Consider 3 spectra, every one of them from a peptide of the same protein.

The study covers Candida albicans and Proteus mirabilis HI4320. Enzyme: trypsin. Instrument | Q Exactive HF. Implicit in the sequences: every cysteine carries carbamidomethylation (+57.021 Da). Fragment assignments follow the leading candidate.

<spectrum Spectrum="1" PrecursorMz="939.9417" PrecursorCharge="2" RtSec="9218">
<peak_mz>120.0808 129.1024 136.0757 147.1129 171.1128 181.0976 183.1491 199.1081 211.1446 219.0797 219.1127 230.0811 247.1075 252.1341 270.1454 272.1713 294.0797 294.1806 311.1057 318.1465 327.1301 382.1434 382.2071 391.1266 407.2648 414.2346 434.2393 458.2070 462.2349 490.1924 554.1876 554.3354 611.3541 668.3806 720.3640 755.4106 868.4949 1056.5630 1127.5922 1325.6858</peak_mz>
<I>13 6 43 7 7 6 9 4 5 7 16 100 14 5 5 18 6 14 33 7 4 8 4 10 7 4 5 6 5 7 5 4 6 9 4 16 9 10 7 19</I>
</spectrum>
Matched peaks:
y1 +K	147.1129
y2 +F	294.1806
y3 +L	407.2648
y4 +F	554.3354
y5 +G	611.3541
y6 +G	668.3806
y7 +S	755.4106
y8 +L	868.4949
y10 +GM	1056.5630
y11 +A	1127.5922
y13 +PT	1325.6858
b2 +YM(+15.99)	311.1057
b3 +A	382.1434
b5 +GD	554.1876
y1-H2O	129.1024
b2-CH4SO	247.1075
b3-CH4SO	318.1465
b5-CH4SO	490.1924
int. PT-CO	171.1128
int. PT-H2O	181.0976
int. PT	199.1081
int. M(+15.99)A	219.0797
int. PTA-H2O	252.1341
int. PTA	270.1454
int. M(+15.99)AGD	391.1266
int. PTAGM	458.2070
immonium F	120.0808
immonium Y	136.0757
Assignment: YM(+15.99)AGDPTAGMLSGGFLFK
Reliability: firm, 99%
Lower-ranked matches: none

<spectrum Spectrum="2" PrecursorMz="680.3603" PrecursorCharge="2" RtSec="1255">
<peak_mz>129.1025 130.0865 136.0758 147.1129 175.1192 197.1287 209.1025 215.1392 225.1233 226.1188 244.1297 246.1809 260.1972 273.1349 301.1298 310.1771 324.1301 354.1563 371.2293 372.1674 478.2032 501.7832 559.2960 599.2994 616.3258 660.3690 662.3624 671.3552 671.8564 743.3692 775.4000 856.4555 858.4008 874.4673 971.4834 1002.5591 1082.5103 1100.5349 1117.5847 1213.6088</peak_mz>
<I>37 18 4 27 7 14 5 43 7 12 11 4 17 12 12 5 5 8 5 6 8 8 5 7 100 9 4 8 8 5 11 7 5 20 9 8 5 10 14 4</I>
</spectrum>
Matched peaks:
y1 +K	147.1129
y2 +L	260.1972
y5 +RDE	660.3690
y6 +D	775.4000
y7 +V	874.4673
y8 +K	1002.5591
y8++	501.7832
y9 +D	1117.5847
y9++	559.2960
b7	856.4555
b8 +D	971.4834
b9 +E	1100.5349
b10 +L	1213.6088
y1-H2O	129.1025
y1-NH3	130.0865
y3-H2O	371.2293
b2-H2O	225.1233
b9-H2O	1082.5103
a2	215.1392
precursor-H2O++	671.3552
int. DK	244.1297
precursor-H2O++ isotope	671.8564
Assignment: EIDKVDRDELK
Reliability: firm, 99%
Lower-ranked matches: none

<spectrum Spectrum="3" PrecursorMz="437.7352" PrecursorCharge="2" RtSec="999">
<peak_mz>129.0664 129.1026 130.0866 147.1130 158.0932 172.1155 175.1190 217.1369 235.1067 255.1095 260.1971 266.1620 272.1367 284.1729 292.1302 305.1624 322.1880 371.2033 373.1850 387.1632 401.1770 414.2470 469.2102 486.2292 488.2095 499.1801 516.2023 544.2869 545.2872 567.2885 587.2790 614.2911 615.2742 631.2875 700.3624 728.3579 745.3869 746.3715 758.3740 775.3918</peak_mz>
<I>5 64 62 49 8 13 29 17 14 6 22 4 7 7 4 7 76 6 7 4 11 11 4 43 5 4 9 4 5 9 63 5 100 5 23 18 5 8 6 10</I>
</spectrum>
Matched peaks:
y1 +K	147.1130
y2 +L	260.1971
y6	775.3918
b3 +VDR	371.2033
b4 +D	486.2292
b5 +E	615.2742
b6 +L	728.3579
y1-H2O	129.1026
y1-NH3	130.0866
y6-NH3	758.3740
b4-NH3++	235.1067
a5	587.2790
a6	700.3624
int. DR	272.1367
int. DRD	387.1632
int. RDE	401.1770
int. DRDE	516.2023
Assignment: VDRDELK
Reliability: firm, 99%
Lower-ranked matches: none

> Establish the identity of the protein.
PTS system glucose-specific EIICB component (ptsG, B4F2E0, Proteus mirabilis).

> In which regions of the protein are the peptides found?
YMAGDPTAGMLSGGFLFK (240-257), EIDKVDRDELK (431-441), VDRDELK (435-441).

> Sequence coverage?
29 of 482 amino acid residues (6%).